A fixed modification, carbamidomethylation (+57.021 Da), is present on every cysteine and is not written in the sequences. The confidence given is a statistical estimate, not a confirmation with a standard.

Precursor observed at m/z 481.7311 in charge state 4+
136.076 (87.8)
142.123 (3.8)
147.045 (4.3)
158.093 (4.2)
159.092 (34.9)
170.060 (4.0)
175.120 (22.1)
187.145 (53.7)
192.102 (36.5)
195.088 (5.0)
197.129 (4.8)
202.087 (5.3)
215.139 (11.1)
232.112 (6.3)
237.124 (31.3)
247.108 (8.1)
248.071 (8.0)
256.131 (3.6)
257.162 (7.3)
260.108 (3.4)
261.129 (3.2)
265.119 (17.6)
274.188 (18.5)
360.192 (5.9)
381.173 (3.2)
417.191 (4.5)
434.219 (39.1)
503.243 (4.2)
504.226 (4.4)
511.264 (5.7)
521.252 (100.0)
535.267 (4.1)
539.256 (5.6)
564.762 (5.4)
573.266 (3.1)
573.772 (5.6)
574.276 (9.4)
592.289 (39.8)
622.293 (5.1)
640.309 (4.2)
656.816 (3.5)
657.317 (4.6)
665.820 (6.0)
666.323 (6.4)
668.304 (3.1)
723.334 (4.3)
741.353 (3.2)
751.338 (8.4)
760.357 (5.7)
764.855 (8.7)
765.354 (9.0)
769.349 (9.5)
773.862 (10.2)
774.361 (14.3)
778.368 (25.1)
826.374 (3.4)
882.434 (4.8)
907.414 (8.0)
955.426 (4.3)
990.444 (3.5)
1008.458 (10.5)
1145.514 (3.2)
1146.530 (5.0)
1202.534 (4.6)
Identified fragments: immonium Y = 136.08; y1-NH3 = 158.09; immonium W = 159.09; y1 = 175.12; internal-TI-CO = 187.15; internal-GH = 195.09; internal-TI-H2O = 197.13; internal-TI = 215.14; internal-CV-CO = 232.11; a2 = 237.12; b2-H2O = 247.11; internal-SC = 248.07; y2-NH3 = 257.16; internal-CV = 260.11; y4(2+) = 261.13; b2 = 265.12; y2 = 274.19; b3-H2O = 360.19; y6-NH3(2+) = 381.17; y3-NH3 = 417.19; y3 = 434.22; y4-H2O = 503.24; y4-NH3 = 504.23; y4 = 521.25; y9(2+) = 573.27; b10(2+) = 573.77; y5-H2O = 574.28; y5 = 592.29; y11-H2O(2+) = 656.82; y11-H2O(2+) M+1 = 657.32; y11(2+) = 665.82; y11(2+) M+1 = 666.32; y12(2+) = 723.33; y6-H2O = 760.36; y13-H2O(2+) = 764.86; y13-H2O(2+) M+1 = 765.35; y13(2+) = 773.86; y13(2+) M+1 = 774.36; y6 = 778.37; y7 = 907.41; y8-H2O = 990.44; y8 = 1008.46; y9 = 1145.51; y10 = 1202.53
Interpretation: YTITDKGHTEWASCVR - very high
Modified residues: only the fixed ones
Molecular formula: C83H126N24O27S
Explained intensity: 84%
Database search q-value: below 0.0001
Protein's organism: Gibberella zeae

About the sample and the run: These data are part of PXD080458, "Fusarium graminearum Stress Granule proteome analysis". The specimen is from Fusarium graminearum. Sample conditions: extract: stress granule-enriched fraction. Proteolysis: trypsin. Measurements were performed with Q Exactive as the instrument.